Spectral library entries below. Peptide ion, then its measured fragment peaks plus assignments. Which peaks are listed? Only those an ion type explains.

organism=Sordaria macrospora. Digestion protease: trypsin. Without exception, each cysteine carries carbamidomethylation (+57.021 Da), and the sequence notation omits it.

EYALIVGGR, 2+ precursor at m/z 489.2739
- 388.230	100 "y4"
- 501.313	100 "y5"
- 86.097	64 "L/I immonium"
- 265.118	59 "a2"
- 685.435	58 "y7"
- 614.398	45 "y6"
- 289.161	44 "y3"
- 346.139	27 "b3-H2O"
- 293.112	20 "b2"
- 364.150	18 "b3"
- 459.223	14 "b4-H2O"
- 136.076	11 "Y immonium"
- 275.102	10 "b2-H2O"
- 272.134	8 "y3-NH3"
- 175.119	8 "y1"
- 199.180	7 "internal LI-CO"
- 185.128	5 "internal AL"
- 157.133	5 "internal AL-CO"
- 371.203	5 "y4-NH3"
- 158.092	5 "y1-NH3"
- 227.174	5 "internal LI"
- 298.211	4 "internal ALI"
- 232.140	3 "y2"
- 215.113	3 "y2-NH3"
- 477.232	3 "b4"
- 235.107	3 "internal YA"
- 484.287	3 "y5-NH3"
- 348.191	3 "internal YAL"
- 72.081	2 "V immonium"
- 213.161	2 "internal IV"
- 112.087	2 "R-NH3 immonium"
- 572.304	2 "b5-H2O"
- 102.055	2 "a1"
- 185.164	2 "internal IV-CO"
Certainty: 99%